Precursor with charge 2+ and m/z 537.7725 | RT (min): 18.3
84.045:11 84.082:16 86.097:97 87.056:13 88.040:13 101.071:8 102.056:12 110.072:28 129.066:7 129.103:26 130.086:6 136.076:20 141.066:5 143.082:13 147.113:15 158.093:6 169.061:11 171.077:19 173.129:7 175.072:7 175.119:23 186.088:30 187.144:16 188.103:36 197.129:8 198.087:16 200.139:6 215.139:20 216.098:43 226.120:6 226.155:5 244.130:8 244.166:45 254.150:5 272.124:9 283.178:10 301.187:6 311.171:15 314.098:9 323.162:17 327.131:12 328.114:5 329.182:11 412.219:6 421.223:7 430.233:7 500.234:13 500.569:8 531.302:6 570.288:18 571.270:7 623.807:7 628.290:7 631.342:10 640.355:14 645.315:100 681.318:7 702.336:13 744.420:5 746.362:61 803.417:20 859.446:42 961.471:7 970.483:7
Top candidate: NTLTPNQMR
Confidence: confident, 99%
Alternatives: none
Modifications: none | Molecular formula: C43H75N15O15S | Precursor error: +1.6 ppm | Matched intensity: 53% | Cleavages seen: 4 of 8 | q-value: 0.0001 | Source protein: GTPase Der (der, Q7N702) | Organism: Photorhabdus laumondii | Order not shown by the fragments: N1-T2, P5-M8
Annotation:
m/z 175.12: y1 +R
m/z 645.32: y5
m/z 323.16: y5++
m/z 746.36: y6 +T
m/z 859.45: y7 +L
m/z 216.10: b2 +NT
m/z 329.18: b3 +L
m/z 430.23: b4 +T
m/z 158.09: y1-NH3
m/z 628.29: y5-NH3
m/z 421.22: y7-H2O++
m/z 198.09: b2-H2O
m/z 311.17: b3-H2O
m/z 412.22: b4-H2O
m/z 87.06: a1
m/z 188.10: a2
m/z 301.19: a3
m/z 187.14: TL-CO internal
m/z 197.13: TL-H2O internal
m/z 215.14: TL internal
m/z 84.05: immonium Q-NH3
m/z 86.10: immonium L/I
m/z 101.07: immonium Q

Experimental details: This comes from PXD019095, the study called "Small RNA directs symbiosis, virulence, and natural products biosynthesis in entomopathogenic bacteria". The sample is from Photorhabdus laumondii. Cell pellets lysed in deoxycholate buffer, reduced with TCEP, alkylated with chloroacetamide, trypsin digested, desalted on C18 spin columns; nanoLC C18 30 min gradient on Q Exactive Plus, label-free quantification. Proteolytic enzyme: trypsin.